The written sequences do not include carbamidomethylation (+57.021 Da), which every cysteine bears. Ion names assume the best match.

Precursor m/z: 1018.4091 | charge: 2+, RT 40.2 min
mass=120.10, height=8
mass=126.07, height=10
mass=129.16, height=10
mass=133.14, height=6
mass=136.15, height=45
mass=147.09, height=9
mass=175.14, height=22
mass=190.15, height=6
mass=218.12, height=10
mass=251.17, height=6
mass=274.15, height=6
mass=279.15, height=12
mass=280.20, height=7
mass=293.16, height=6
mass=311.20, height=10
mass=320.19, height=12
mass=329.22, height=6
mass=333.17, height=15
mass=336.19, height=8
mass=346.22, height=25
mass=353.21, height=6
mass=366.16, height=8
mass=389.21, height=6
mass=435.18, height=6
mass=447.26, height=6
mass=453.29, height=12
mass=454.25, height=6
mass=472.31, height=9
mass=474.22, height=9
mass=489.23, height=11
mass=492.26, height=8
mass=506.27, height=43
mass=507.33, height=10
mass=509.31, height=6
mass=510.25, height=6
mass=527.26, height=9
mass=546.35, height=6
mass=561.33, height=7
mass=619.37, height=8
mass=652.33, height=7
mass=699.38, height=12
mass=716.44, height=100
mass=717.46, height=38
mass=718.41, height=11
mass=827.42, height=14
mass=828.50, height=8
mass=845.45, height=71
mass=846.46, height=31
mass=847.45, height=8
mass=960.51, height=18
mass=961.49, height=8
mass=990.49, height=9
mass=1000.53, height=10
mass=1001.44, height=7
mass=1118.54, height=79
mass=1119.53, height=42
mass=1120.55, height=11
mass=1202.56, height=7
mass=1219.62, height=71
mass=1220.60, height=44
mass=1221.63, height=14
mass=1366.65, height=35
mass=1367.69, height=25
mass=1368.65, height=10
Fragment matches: 346.22 = y3, 506.27 = y4, 619.37 = y5, 716.44 = y6, 845.45 = y7, 960.51 = y8, 509.31 = y9++, 1118.54 = y10, 1219.62 = y11, 1366.65 = y12, 453.29 = b4, 510.25 = b5, 329.22 = y3-NH3, 489.23 = y4-NH3, 699.38 = y6-NH3, 827.42 = y7-H2O, 1000.53 = y9-NH3, 1202.56 = y11-NH3, 320.19 = b3-H2O, 435.18 = b4-H2O, 492.26 = b5-H2O, 652.33 = b6-H2O, 147.09 = a2, 175.14 = b2 or y1, 120.10 = F immonium, 136.15 = Y immonium, 507.33 = y4 iso1, 717.46 = y6 iso1, 828.50 = y7-H2O iso1, 846.46 = y7 iso1, 961.49 = y8 iso1, 1119.53 = y10 iso1, 1220.60 = y11 iso1, 1367.69 = y12 iso1
Putative peptide: SSYDGCFTTGDEPICGNR
Reliability: 99%
Could also be: none in contention
Modifications: only the fixed ones | Molecular formula: C82H122N24O33S2 | Calculated monoisotopic mass: 2034.8048 Da | Share of listed intensity explained: 77% | Bonds covered: 12 of 17 | Precursor neutral mass: 2034.804 Da | Residues whose order the peaks leave open: S1-D4, G16-R18

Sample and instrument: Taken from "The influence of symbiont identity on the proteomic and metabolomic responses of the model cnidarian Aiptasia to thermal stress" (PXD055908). The biological material was derived from Exaiptasia diaphana. Sample details: material: host tissue fraction (symbionts removed). Enzyme used for proteolysis: trypsin. The fragmentation method was HCD, and the measurements were made on Orbitrap Fusion Lumos. Low-resolution MS/MS; allow 0.5 m/z on fragment masses.